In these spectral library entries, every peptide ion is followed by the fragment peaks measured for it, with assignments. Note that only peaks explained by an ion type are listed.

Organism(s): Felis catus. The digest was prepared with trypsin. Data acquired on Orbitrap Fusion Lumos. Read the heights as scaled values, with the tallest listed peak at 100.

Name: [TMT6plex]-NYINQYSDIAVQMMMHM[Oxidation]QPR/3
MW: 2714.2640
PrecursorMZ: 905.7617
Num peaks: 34
101.071 10 Imm-Q
110.071 14 Imm-H
136.075 49 Imm-Y
228.134 10 internal IN
230.170 16 whole tag
272.172 15 y2
344.213 17 b1
400.229 10 y3
479.281 11 a2
483.268 13 y4-CH4SO
507.277 44 b2
547.266 10 y4
592.366 10 a3
620.361 74 b3
684.325 14 y5
734.403 51 b4
751.367 22 y6-CH4SO
815.364 15 y6
834.470 14 a5
862.462 100 b5
882.406 32 y7-CH4SO
946.402 13 y7
1013.445 46 y8-CH4SO
1025.526 29 b6
1077.451 13 y8
1141.506 51 y9-CH4SO
1205.506 13 y9
1210.561 12 b8-NH3
1227.583 97 b8
1240.573 27 y10-CH4SO
1304.573 9 y10
1311.609 26 y11-CH4SO
1340.663 9 b9
1411.701 21 b10
Est. probability: 99%

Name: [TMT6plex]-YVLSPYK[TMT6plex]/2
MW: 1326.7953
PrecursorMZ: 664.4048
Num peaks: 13
136.075 13 Imm-Y
230.170 100 whole tag
365.239 10 a1
376.277 61 y1
393.234 35 b1
464.311 8 a2
492.303 39 b2
605.389 31 b3
636.394 55 y3
692.422 32 b4
723.427 49 y4
836.512 35 y5
935.582 15 y6
Est. probability: 99%

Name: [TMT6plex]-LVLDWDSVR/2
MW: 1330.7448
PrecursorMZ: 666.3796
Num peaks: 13
159.091 17 Imm-W
175.118 25 y1
230.169 100 whole tag
315.259 21 a1
343.253 55 b1
361.218 49 y3
442.321 19 b2
555.404 13 b3
662.322 47 y5
670.429 48 b4
971.531 38 b6
989.499 20 y8
1058.563 12 b7
Est. probability: 99%